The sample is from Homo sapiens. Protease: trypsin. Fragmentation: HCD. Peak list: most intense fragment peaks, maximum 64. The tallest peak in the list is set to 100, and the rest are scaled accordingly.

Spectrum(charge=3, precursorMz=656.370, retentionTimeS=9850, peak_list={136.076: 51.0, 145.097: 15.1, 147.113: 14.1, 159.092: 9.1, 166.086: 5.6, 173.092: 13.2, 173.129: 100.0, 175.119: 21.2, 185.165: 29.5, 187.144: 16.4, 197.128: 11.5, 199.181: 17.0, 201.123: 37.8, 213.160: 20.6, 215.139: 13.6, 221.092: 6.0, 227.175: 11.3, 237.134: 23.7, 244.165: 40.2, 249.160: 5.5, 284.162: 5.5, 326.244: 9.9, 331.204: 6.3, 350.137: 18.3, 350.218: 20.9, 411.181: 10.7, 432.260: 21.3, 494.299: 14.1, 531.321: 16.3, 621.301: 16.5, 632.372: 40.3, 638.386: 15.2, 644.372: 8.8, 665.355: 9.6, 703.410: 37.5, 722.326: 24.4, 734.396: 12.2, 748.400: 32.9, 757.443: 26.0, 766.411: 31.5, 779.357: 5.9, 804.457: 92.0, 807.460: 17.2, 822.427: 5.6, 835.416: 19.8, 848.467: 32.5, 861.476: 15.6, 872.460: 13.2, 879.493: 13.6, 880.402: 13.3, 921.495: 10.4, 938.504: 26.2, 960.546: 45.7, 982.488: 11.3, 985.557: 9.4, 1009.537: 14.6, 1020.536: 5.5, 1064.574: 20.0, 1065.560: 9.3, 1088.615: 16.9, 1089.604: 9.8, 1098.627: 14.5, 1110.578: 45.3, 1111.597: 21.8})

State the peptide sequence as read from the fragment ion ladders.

From precursor m/z 656.370 and charge 3+, the neutral mass comes to 1966.088 Da.

Starting from water plus a proton (19.018), the y series reads from the C-terminus:
y1 175.119: +156.101 = R
y? 331.204: +156.085 = perhaps R, or G + V (order unknown)
y? 432.260: +101.056 = T
y? 531.321: +99.061 = V
y? 632.372: +101.051 = T
y? 703.410: +71.038 = A
y? 804.457: +101.047 = T
y? 960.546: +156.089 = perhaps R, or G + V (order unknown)
y? 1088.615: +128.069 = Q
Gap from the last y ion to MH+: 878.48 = a gap of unknown composition

Stepping through the b ions from the N-terminus, beginning from a proton (1.007):
b2 237.134: +236.127 = perhaps H + V (order unknown)
b3 350.218: +113.084 = L/I
b? 665.355: +315.137 = perhaps E + W (order unknown)
b? 766.411: +101.056 = T
b? 879.493: +113.082 = L/I
b? 1064.574: +185.081 = perhaps A + N, or G + Q (order unknown)

Across the two ladders, b 1064.574 to the complement of y 960.546: 57.02 = G
Across the two ladders, b 1064.574 to the complement of y 804.457: 99.07 = V

Partial sequence: [236.127]L[315.137]TLQGVTATVT[156.085]R. I and L are not distinguished.

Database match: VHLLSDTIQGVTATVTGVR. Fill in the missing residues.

VH accounts for the 236.127 gap (calc. 236.127).
LSD accounts for the 315.137 gap (calc. 315.143).
GV accounts for the 156.085 gap (calc. 156.090).
Peptide mass: 1966.085 Da (calculated).

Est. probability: 99%
Matched peaks: 804.457 -> y8+, 960.546 -> y10+, 632.372 -> y6+, 703.410 -> y7+, 748.400 -> b7-H2O+, 766.411 -> b7+, 237.134 -> b2+, 432.260 -> y4+, 175.119 -> y1+, 350.218 -> b3+, 1064.574 -> b10+, 1088.615 -> y11+, 531.321 -> y5+, 861.476 -> b8-H2O+, 879.493 -> b8+, 665.355 -> b6+, 331.204 -> y3+